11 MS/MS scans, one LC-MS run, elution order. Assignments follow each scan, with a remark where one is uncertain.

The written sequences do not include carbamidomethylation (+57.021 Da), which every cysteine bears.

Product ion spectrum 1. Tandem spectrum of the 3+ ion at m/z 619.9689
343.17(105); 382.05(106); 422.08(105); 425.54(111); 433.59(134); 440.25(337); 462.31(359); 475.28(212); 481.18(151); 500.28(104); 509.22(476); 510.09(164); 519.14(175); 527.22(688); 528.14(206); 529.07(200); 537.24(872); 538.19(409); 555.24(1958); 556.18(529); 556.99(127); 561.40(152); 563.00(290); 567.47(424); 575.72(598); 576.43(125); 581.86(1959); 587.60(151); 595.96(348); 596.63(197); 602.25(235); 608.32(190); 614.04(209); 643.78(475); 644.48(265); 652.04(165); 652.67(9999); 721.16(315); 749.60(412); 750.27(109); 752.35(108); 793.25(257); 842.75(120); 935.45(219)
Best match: DGTSGHP[Oxidation]GPIGPP[Oxidation]GPRGNR [70%]; or something else [30%]
Peak labels: y9++ = 462.31; a6+ = 527.22; b6-H2O+ = 537.24; b6-H2O+ isotope = 538.19; b6+ = 555.24; b6+ isotope = 556.18; y11++ = 567.47; y18+++ = 581.86; y12++ = 595.96; y13++ = 652.67; y14++ = 721.16; y15++ = 749.60; y16++ = 793.25; b10+ = 935.45

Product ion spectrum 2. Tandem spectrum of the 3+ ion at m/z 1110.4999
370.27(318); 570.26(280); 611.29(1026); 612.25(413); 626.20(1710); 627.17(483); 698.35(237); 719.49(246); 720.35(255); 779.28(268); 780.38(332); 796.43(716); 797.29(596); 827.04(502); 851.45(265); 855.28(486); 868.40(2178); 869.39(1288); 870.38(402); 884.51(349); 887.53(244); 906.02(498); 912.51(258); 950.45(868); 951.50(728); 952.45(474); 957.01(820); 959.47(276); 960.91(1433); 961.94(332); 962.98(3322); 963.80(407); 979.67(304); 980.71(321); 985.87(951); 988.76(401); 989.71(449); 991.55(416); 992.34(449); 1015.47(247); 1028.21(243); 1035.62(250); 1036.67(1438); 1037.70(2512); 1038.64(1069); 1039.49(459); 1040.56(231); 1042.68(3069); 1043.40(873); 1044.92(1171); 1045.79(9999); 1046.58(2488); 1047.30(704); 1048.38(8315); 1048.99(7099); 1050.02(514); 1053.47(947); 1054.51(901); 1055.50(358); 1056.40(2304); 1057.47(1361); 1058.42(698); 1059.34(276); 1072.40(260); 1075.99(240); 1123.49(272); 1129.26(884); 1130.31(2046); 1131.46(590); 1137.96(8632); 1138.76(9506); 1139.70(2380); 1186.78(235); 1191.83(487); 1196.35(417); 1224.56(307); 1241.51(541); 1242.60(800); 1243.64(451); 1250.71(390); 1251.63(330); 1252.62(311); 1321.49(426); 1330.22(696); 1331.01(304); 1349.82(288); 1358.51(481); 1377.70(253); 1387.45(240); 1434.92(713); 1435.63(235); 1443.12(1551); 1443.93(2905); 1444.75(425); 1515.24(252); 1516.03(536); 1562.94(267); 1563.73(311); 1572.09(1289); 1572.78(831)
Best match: none found

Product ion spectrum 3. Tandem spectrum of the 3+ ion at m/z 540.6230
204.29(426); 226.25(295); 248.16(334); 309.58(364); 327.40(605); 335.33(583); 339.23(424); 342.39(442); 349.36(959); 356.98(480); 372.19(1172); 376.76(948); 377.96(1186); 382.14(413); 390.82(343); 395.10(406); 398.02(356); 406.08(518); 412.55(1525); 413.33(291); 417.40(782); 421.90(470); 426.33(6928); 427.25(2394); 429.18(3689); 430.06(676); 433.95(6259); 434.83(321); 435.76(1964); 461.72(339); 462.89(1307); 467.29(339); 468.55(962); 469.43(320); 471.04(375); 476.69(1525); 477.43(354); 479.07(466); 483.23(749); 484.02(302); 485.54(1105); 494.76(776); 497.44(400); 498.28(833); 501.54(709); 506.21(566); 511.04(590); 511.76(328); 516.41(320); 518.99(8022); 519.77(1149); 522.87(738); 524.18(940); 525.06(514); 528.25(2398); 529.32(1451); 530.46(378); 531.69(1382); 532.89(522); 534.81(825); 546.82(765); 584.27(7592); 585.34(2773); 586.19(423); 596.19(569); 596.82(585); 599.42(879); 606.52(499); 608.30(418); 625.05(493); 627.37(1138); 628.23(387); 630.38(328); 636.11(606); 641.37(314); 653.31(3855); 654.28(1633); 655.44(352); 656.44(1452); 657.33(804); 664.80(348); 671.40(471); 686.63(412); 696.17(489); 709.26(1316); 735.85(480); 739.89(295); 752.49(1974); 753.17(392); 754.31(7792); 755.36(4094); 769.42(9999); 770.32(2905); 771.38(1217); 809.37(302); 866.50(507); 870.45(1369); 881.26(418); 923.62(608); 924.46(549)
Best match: AGERGLP[Oxidation]GPP[Oxidation]GAVGPAGK [75%]; or something else [25%]
Peak labels: b7++ = 349.36; y4+ = 372.19; b9++ = 426.33; y5+ = 429.18; y5+ isotope = 430.06; y10++ = 433.95; y12++ = 518.99; y6+ = 528.25; parent-H2O+++ = 534.81; b6+ = 584.27; b6+ isotope = 585.34; y7+ = 599.42; y8+ = 656.44; y8+ isotope = 657.33; b16++ = 709.26; b8+ = 754.31; b8+ isotope = 755.36; y9+ = 769.42; y9+ isotope = 770.32; y10+ = 866.50

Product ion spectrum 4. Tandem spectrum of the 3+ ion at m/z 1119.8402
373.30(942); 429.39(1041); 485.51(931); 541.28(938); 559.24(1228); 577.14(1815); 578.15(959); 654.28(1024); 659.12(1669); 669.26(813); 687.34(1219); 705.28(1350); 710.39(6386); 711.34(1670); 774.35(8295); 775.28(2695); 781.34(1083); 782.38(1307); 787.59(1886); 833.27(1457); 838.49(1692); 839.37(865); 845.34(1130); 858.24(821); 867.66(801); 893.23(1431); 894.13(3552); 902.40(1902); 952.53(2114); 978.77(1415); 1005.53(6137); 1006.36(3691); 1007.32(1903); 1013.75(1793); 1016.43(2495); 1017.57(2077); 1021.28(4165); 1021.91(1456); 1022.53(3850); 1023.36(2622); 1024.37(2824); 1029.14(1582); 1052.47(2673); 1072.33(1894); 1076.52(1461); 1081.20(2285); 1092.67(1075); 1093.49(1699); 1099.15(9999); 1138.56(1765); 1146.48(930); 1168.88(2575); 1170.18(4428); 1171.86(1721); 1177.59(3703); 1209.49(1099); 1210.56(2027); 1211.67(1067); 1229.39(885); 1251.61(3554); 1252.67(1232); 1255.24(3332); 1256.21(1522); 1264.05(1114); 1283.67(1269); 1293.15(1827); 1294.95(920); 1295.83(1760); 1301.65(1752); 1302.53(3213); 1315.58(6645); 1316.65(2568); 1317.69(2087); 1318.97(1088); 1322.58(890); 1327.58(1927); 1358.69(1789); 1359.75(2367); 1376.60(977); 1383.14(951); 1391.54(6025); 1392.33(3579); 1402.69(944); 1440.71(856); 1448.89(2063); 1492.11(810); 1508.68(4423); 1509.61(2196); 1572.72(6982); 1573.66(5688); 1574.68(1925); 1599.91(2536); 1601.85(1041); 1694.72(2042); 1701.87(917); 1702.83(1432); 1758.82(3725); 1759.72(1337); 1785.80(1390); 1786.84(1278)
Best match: GFSGLDGAKGDAGPAGP[Oxidation]KGEP[Oxidation]GSP[Oxidation]GENGAP[Oxidation]GQM[Oxidation]GPR [20%]; or GFSGLDGAKGDAGPAGP[Oxidation]KGEP[Oxidation]GSP[Oxidation]GENGAP[Oxidation]GQMGP[Oxidation]R [15%]; or something else [65%]
Peak labels, taking the likeliest candidate: b8-H2O+ = 687.34; b8+ = 705.28; y22+++ = 710.39; y7+ = 774.35; y7+ isotope = 775.28; y8+ = 845.34; y9+ = 902.40; b22++ = 978.77; b11+ = 1005.53; b11+ isotope = 1006.36; y10+ = 1016.43; y21++ = 1029.14; b12+ = 1076.52; b26++ = 1171.86; b15-H2O+ or b29-H2O++ = 1283.67; b15+ = 1301.65; y13+ = 1315.58; y13+ isotope = 1316.65; b16+ = 1358.69; y30++ = 1391.54; y14+ = 1402.69; y31++ = 1448.89; y16+ = 1572.72; y16+ isotope = 1573.66; b18+ = 1599.91; y17+ = 1701.87; y18+ = 1758.82; y18+ isotope = 1759.72; b20+ = 1785.80; b20+ isotope = 1786.84

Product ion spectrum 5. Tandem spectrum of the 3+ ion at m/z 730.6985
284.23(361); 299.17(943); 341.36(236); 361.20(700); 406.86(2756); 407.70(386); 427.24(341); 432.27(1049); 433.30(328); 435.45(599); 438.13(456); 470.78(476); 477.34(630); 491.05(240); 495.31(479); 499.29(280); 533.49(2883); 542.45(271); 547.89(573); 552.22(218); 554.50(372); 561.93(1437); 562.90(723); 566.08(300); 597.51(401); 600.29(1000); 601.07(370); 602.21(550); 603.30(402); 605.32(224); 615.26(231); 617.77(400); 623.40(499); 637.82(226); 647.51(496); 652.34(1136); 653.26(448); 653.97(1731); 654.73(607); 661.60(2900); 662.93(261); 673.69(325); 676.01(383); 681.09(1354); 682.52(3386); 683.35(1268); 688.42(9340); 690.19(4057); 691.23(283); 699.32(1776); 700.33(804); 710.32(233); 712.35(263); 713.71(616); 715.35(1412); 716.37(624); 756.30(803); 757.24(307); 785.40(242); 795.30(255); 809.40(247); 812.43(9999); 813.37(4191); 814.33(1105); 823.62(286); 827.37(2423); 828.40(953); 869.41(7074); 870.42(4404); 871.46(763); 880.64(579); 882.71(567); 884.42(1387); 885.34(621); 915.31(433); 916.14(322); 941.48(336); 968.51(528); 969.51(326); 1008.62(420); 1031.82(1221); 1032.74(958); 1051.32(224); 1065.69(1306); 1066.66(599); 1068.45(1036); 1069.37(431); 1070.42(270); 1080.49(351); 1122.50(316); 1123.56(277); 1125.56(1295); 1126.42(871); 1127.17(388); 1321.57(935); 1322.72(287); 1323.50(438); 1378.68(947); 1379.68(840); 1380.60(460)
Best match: GAP[Oxidation]GKDGEVGPSGPVGPP[Oxidation]GLAGER [70%]; or GAP[Oxidation]GKDGEVGPSGPVGP[Oxidation]PGLAGER [5%]; or something else [25%]
Peak labels, taking the likeliest candidate: b4+ = 299.17; y3+ = 361.20; y8++ = 406.86; b5+ = 427.24; y4+ = 432.27; y4+ isotope = 433.30; y11++ = 533.49; y12++ = 561.93; y13++ = 605.32; b15-H2O++ = 652.34; y14++ = 653.97; b15++ = 661.60; y15++ = 682.52; y22+++ = 688.42; b16++ = 690.19; b8-H2O+ = 710.32; y7+ = 715.35; y7+ isotope = 716.37; b9-H2O+ = 809.40; y8+ = 812.43; y8+ isotope = 813.37; b9+ = 827.37; b9+ isotope = 828.40; y9+ = 869.41; y9+ isotope = 870.42; b10+ = 884.42; b10+ isotope = 885.34; y10+ = 968.51; y10+ isotope = 969.51; b23++ = 1008.62; y22++ = 1031.82; y11+ = 1065.69; y11+ isotope = 1066.66; b12+ = 1068.45; b12+ isotope = 1069.37; y12+ = 1122.50; y12+ isotope = 1123.56; b13+ = 1125.56; b13+ isotope = 1126.42; b15+ = 1321.57; b15+ isotope = 1322.72; b16+ = 1378.68; b16+ isotope = 1379.68

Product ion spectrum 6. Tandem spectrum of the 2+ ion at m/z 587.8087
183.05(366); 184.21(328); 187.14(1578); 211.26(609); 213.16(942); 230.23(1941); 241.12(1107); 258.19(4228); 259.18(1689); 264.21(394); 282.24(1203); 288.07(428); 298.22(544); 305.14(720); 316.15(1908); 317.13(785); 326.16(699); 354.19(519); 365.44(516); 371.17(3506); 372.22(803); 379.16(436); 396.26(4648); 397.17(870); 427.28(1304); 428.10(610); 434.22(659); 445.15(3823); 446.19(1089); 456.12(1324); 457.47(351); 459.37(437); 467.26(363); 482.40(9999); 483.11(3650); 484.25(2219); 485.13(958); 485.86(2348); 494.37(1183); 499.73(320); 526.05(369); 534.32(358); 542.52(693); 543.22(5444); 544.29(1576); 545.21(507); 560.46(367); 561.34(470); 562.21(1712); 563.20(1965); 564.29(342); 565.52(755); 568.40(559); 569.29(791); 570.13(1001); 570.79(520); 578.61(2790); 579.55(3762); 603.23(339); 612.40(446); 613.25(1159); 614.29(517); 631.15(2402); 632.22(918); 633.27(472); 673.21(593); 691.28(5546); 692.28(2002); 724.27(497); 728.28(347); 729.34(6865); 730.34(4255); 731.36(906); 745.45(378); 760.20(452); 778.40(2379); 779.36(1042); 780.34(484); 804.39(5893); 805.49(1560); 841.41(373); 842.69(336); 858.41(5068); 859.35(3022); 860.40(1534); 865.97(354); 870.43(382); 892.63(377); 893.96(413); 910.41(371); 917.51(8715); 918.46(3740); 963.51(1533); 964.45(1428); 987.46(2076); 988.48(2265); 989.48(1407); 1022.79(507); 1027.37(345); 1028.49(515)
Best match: WALLQEQ[Deamidated]GTK [80%]; or WALLQ[Deamidated]EQGTK [15%]
Peak labels, taking the likeliest candidate: a2+ or y2-H2O+ = 230.23; b2+ = 258.19; y5++ = 282.24; y3-NH3+ = 288.07; y3+ = 305.14; b3+ = 371.17; b3+ isotope = 372.22; y4+ = 434.22; b4+ = 484.25; b4+ isotope = 485.13; y5+ = 563.20; y5+ isotope = 564.29; b5+ = 612.40; y6-H2O+ = 673.21; y6+ = 691.28; y6+ isotope = 692.28; b6-NH3+ = 724.27; y7+ = 804.39; y7+ isotope = 805.49; b7+ = 870.43; b8-NH3+ = 910.41; y8+ = 917.51; y8+ isotope = 918.46; y9+ = 988.48; y9+ isotope = 989.48; b9+ = 1028.49

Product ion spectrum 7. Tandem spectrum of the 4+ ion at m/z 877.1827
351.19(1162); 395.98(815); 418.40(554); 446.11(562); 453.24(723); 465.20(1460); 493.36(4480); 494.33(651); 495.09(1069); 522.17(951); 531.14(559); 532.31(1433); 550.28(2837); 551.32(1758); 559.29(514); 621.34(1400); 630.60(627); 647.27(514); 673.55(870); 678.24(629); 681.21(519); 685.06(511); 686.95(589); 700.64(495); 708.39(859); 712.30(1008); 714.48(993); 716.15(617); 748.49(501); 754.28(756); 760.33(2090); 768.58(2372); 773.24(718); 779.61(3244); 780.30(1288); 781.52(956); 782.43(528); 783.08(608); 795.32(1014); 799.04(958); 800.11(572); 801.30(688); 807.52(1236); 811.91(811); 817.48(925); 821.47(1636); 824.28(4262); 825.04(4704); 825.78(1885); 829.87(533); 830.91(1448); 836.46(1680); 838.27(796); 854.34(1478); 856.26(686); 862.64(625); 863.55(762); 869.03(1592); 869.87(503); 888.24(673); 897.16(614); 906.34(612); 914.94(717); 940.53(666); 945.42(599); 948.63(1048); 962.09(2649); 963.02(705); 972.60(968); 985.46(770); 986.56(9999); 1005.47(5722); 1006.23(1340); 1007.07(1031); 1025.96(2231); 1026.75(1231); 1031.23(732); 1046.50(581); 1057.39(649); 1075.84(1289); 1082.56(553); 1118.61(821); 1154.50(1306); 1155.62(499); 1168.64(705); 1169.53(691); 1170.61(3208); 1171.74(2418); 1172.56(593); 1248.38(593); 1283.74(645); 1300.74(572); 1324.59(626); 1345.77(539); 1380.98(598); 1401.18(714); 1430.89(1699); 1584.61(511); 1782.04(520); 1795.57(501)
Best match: GPAGPIGPP[Oxidation]GPAGQP[Oxidation]GDKGEGGSP[Oxidation]GLP[Oxidation]GIAGPRGGP[Oxidation]GER [30%]; or something else [70%]
Peak labels: a6+ = 465.20; b6+ = 493.36; b6+ isotope = 494.33; y5+ = 531.14; b7-H2O+ = 532.31; b7+ = 550.28; b8+ = 647.27; b9+ = 760.33; y16++ = 768.58; y25+++ = 779.61; b19-H2O++ or y17++ = 811.91; b10+ = 817.48; y19++ = 869.03; y21++ = 962.09; b12+ = 985.46; y33+++ = 1005.47; y22++ = 1025.96; y11+ = 1082.56; b26-H2O++ = 1118.61; y25++ = 1168.64; b14+ = 1170.61; b14+ isotope = 1171.74; b15+ = 1283.74

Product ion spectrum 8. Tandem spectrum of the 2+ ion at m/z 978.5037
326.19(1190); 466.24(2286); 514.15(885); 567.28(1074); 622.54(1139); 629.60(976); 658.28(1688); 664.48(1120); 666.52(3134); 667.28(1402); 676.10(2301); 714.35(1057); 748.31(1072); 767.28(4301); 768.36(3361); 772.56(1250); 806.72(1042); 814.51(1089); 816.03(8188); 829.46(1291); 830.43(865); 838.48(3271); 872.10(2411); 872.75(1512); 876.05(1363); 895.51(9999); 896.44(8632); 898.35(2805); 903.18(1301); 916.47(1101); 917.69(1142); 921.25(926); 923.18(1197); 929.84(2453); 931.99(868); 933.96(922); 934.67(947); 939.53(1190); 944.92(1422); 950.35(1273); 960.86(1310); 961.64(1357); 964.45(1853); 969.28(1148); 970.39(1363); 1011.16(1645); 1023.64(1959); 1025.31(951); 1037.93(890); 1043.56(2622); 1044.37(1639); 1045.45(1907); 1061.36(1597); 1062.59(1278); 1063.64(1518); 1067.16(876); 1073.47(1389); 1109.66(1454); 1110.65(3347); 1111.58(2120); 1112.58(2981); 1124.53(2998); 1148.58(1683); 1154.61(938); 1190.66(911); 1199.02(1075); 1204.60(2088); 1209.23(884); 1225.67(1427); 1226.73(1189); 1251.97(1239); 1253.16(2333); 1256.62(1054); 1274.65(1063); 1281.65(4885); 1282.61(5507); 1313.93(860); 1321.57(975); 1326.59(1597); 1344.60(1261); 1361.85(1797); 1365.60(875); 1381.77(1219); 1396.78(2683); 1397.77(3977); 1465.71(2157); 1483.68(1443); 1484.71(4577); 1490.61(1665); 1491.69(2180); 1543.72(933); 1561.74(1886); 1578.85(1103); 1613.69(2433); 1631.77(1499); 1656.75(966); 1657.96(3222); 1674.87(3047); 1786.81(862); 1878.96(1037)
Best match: VLLFSDGNSQGATAEAIEK[Label:13C(6)] [99%]
Formula: C78[13C]6H136N22O31
Peak labels: b3+ = 326.19; y4+ = 466.24; y6+ = 666.52; b7-H2O+ = 714.35; y7+ = 767.28; y16++ = 816.03; b8-NH3+ = 829.46; b8-NH3+ isotope = 830.43; y8+ = 838.48; y9+ = 895.51; b9-NH3+ = 916.47; y10+ = 1023.64; b10-H2O+ = 1043.56; b10-H2O+ isotope = 1044.37; b10+ = 1061.36; y11+ = 1110.65; y11+ isotope = 1111.58; y13+ = 1281.65; b14-NH3+ = 1344.60; b14+ = 1361.85; y14+ = 1396.78; y15-H2O+ = 1465.71; y15+ = 1483.68; b15+ = 1490.61; b16-H2O+ = 1543.72; b16+ = 1561.74; b17-H2O+ = 1656.75; b17+ = 1674.87; b18-NH3+ = 1786.81

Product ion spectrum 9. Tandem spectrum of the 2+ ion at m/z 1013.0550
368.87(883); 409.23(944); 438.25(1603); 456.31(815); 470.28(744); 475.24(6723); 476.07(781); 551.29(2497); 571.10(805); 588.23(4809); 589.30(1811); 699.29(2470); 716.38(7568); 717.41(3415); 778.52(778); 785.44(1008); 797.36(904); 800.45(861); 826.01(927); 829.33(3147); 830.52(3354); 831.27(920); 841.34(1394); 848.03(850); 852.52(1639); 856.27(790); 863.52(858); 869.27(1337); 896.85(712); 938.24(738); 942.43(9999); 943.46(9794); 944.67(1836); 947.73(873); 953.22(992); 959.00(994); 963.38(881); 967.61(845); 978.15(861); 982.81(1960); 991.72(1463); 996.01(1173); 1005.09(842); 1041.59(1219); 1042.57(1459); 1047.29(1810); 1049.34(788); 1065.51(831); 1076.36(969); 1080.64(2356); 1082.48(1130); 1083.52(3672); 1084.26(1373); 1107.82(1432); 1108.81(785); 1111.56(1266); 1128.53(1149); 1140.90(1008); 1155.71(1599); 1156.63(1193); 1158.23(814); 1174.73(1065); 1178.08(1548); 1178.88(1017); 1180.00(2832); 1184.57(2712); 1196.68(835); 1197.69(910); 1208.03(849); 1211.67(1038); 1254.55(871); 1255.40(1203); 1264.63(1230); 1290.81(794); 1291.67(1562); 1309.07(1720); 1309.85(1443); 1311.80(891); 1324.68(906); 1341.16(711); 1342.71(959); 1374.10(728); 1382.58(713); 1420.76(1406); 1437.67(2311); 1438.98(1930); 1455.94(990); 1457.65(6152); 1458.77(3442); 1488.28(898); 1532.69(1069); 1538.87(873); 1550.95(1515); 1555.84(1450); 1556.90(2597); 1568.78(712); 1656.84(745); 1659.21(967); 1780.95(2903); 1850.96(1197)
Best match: ILAATVDNAN[Deamidated]VLLQIDNAR [70%]; or ILAATVDN[Deamidated]ANVLLQIDNAR [25%]
Peak labels, taking the likeliest candidate: b5+ = 470.28; y4+ = 475.24; y4+ isotope = 476.07; b6-H2O+ = 551.29; y5+ = 588.23; y5+ isotope = 589.30; y6-NH3+ = 699.29; y6+ = 716.38; y6+ isotope = 717.41; y14++ = 778.52; y7+ = 829.33; b9+ = 869.27; y8+ = 942.43; y9+ = 1041.59; b11-H2O+ = 1065.51; b11+ = 1083.52; b12+ = 1196.68; b13-H2O+ = 1291.67; y12-NH3+ = 1324.68; b14-NH3+ = 1420.76; b14+ = 1437.67; b15-H2O+ = 1532.69; b15+ = 1550.95; y14+ = 1555.84; y15+ = 1656.84; y17-H2O+ = 1780.95; b18+ = 1850.96

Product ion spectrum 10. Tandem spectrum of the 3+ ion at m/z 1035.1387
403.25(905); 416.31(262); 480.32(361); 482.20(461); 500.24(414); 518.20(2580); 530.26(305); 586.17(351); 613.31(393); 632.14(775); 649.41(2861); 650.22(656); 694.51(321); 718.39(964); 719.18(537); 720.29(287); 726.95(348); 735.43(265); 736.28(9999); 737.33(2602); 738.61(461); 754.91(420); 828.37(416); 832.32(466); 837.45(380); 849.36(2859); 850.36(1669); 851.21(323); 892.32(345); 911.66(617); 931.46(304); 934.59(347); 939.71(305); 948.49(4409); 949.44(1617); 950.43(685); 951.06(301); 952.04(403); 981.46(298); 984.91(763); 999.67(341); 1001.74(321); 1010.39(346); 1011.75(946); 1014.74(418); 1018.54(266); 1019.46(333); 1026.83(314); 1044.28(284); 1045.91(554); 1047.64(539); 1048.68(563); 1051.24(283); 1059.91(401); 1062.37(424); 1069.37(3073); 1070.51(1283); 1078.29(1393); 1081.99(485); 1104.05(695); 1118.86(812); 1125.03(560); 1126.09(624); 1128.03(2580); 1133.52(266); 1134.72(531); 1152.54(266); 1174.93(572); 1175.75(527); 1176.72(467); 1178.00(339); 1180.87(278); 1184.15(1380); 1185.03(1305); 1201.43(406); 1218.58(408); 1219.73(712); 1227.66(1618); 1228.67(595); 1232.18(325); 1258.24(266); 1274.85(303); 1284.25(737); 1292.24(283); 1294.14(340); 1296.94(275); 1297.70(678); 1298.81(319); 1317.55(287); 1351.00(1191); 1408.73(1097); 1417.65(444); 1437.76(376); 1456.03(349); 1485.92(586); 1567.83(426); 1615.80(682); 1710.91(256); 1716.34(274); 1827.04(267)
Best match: MIYEAELSQ[Deamidated]MQNQVSDTSVVLSMDNNR [70%]; or MIYEAELSQMQN[Deamidated]QVSDTSVVLSMDNNR [10%]; or MIYEAELSQMQ[Deamidated]NQVSDTSVVLSMDNNR [10%]
Peak labels, taking the likeliest candidate: y3+ = 403.25; y4-H2O+ = 500.24; y4+ = 518.20; y5+ = 649.41; y5+ isotope = 650.22; y6-H2O+ = 718.39; y6+ = 736.28; y7+ = 849.36; y8-NH3+ = 931.46; y8+ = 948.49; y8+ isotope = 949.44; y18++ = 1019.46; y9+ = 1047.64; b19-H2O++ = 1069.37; b19++ = 1078.29; y21++ = 1184.15; y11-NH3+ = 1218.58; y23++ = 1284.25; b24++ = 1351.00; y13+ = 1437.76; b13+ = 1567.83

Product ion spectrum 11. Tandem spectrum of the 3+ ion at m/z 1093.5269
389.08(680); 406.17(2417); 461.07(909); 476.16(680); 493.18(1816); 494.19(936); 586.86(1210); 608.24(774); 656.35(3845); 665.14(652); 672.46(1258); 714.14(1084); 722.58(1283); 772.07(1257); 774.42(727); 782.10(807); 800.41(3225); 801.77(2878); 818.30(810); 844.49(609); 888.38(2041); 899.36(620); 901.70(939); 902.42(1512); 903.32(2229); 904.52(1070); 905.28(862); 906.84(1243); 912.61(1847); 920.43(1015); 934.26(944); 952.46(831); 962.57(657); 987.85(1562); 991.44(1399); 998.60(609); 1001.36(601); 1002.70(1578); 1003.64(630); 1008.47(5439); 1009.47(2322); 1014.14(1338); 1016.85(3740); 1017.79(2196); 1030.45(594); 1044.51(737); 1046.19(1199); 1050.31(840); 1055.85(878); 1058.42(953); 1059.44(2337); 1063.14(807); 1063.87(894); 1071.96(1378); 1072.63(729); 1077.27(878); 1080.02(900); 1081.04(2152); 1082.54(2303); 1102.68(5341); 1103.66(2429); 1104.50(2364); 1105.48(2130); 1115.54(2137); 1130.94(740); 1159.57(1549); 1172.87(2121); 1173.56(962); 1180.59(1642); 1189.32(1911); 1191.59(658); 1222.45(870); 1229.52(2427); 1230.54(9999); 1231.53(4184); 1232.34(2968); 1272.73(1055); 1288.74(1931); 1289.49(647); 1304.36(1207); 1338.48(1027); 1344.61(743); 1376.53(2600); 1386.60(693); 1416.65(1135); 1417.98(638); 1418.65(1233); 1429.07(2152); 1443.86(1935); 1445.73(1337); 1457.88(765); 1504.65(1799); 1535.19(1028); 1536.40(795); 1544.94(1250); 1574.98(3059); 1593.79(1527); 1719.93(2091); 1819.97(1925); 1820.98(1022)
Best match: M[Oxidation]SGALQSQVSISVQSSQVTIGGGGGGSGSYSGSSR isolated at M+2 [85%]; or something else [15%]
Formula: C131H218N42O54S
Peak labels: y4+ = 406.17; y5+ = 493.18; y14++ = 586.86; y6+ = 656.35; y17++ = 722.58; y18++ = 772.07; y8+ = 800.41; y11+ = 1001.36; y12+ = 1058.42; b22-H2O++ = 1072.63; y24++ = 1080.02; y13+ = 1115.54; y15+ = 1229.52; y31++ = 1457.88

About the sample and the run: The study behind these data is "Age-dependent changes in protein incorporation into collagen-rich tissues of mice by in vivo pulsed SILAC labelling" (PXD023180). The sample was prepared from Mus musculus. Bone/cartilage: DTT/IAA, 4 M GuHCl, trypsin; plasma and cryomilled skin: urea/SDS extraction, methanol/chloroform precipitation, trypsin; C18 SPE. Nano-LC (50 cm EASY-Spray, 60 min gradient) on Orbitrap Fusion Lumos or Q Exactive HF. The sample: treatment: pulsed SILAC heavy lysine diet. Digestion: trypsin. Fragmentation type: CID. Fragment masses are of low resolution, good to about 0.5 m/z.